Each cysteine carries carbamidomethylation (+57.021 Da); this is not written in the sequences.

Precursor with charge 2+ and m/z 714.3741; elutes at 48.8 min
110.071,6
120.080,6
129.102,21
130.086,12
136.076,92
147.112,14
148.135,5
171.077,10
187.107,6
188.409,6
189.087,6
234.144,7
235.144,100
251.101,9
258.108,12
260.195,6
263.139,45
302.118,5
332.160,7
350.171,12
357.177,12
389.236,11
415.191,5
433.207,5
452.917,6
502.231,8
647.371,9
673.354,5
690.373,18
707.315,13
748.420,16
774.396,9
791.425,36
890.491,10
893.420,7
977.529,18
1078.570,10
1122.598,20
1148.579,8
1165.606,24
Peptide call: VYSTSVTGSR[Deamidated]EIK (confidence 0.90)
Modifications: citrullination on R10
Precursor error: +2.3 ppm
Explained intensity: 78%
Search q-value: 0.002
Protein: SH3 domain-binding glutamic acid-rich-like protein 3 (SH3BGRL3, Q9H299)
Location: 6-18
Species: Homo sapiens
Order not shown by the fragments: V1-Y2, G8-R10
Fragment matches:
147.112 → y1
260.195 → y2
389.236 → y3
690.373 → y6
791.425 → y7
890.491 → y8
977.529 → y9
1078.570 → y10
1165.606 → y11
263.139 → b2
350.171 → b3
129.102 → y1-18
130.086 → y1-17
673.354 → y6-17
774.396 → y7-17
1148.579 → y11-17
332.160 → b3-18
433.207 → b4-18
235.144 → a2
171.077 → internal ST-18
187.107 → internal SV
189.087 → internal ST
251.101 → internal YS
136.076 → Imm-Y

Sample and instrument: Sample from Homo sapiens. Protease for the digest: trypsin. The experiment used Q Exactive HF as its mass spectrometer.